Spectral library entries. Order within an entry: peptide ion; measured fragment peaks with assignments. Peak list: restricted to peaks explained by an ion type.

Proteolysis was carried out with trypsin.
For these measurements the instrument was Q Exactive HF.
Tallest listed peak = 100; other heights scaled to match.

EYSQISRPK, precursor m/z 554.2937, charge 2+
1) (129.102,94) y(1)-H2O
2) (130.086,15) y(1)-NH3
3) (136.076,75) Imm-Y
4) (147.113,14) y(1)
5) (198.087,9) int. SQ-H2O
6) (201.124,7) int. IS
7) (216.098,34) int. SQ
8) (223.107,5) int. YS-CO
9) (226.156,14) y(2)-H2O
10) (244.141,6) int. SR
11) (244.166,23) y(2)
12) (251.101,8) int. YS
13) (265.118,100) a(2)
14) (275.102,14) b(2)-H2O
15) (293.114,13) b(2)
16) (355.718,6) y(6)-H2O(2+)
17) (357.224,7) int. ISR
18) (361.150,16) int. YSQ-H2O
19) (362.136,13) b(3)-H2O
20) (379.162,7) int. YSQ
21) (400.266,11) y(3)
22) (408.241,5) y(7)(2+)
23) (470.273,10) y(4)-NH3
24) (487.298,67) y(4)
25) (490.191,5) b(4)-H2O
26) (583.356,5) y(5)-NH3
27) (600.383,65) y(5)
28) (711.416,16) y(6)-NH3
29) (728.444,23) y(6)
30) (798.447,14) y(7)-NH3
31) (815.472,71) y(7)
Conf.: firm

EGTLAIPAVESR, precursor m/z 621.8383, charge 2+
1) (158.092,7) y(1)-NH3
2) (159.078,8) a(2)
3) (175.118,43) y(1)
4) (187.071,12) b(2)
5) (268.165,6) int. PAV
6) (270.110,9) b(3)-H2O
7) (288.118,88) b(3)
8) (374.166,11) y(3)-NH3
9) (391.195,9) y(3)
10) (401.198,5) b(4)
11) (444.241,8) a(5)
12) (454.230,9) b(5)-H2O
13) (472.242,7) b(5)
14) (585.317,11) b(6)
15) (771.435,100) y(7)
16) (955.555,21) y(9)
Conf.: firm